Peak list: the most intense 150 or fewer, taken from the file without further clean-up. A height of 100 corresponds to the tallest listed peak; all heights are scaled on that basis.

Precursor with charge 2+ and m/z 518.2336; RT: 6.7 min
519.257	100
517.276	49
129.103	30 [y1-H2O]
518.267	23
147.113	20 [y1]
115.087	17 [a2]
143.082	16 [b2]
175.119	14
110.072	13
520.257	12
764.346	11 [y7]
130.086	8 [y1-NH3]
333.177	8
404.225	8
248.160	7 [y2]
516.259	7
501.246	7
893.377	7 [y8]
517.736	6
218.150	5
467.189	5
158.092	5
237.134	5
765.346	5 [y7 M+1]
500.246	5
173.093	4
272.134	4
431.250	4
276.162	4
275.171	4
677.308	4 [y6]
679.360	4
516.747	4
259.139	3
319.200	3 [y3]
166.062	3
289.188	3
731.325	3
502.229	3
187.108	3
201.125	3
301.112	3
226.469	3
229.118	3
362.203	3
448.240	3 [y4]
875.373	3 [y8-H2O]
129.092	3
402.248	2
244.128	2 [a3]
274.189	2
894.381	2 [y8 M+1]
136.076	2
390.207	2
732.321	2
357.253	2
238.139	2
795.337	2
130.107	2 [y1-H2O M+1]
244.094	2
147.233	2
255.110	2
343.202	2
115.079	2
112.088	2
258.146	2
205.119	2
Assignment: AAESNDEATK
Chance of being right: 0.99
Theoretical neutral mass: 1034.4516 Da
Precursor error: +1.0 ppm
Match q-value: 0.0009
Order not shown by the fragments: N5-D6

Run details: The proteins were cleaved with trypsin. The technique used to fragment the peptides was HCD.